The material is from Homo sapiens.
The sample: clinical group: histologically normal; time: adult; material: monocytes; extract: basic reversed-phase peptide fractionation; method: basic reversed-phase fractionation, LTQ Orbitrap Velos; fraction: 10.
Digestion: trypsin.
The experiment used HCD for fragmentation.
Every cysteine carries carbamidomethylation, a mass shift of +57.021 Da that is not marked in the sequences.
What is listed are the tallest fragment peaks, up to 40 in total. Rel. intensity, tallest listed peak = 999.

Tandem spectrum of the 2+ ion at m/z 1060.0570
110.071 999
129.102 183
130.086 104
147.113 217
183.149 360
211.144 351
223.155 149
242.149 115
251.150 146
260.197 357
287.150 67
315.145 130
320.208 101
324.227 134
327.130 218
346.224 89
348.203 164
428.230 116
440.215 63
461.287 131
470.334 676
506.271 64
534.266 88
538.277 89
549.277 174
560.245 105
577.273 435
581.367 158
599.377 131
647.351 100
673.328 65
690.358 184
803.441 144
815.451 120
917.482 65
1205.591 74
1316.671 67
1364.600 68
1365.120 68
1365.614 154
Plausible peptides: {"(carb)-GEPLHIINSSNVTDEPLLK": "confident, 99%"}
Modifications: carbamylation on the N-terminus; Chemical formula: C92H151N25O32; Monoisotopic mass: 2118.0957 Da; Mass error: +1.8 ppm; Cleavages seen: 12 of 18; Species: Homo sapiens; Observed mass: 2118.099 Da
Fragment matches:
immonium H: 110.071
y_1-H2O: 129.102
y_1-NH3: 130.086
y_1: 147.113
internal PL-CO: 183.149
internal PL: 211.144
internal LH-CO: 223.155
internal LH: 251.150
y_2: 260.197
internal PLL: 324.227
b_3: 327.130
internal PLH: 348.203
b_4: 440.215
internal PLHI: 461.287
y_4: 470.334
y_9-NH3^2: 506.271
a_5: 549.277
b_5: 577.273
y_5-H2O: 581.367
y_5: 599.377
b_6: 690.358
b_7: 803.441
y_7: 815.451
b_8: 917.482
b_11: 1205.591
y_12: 1316.671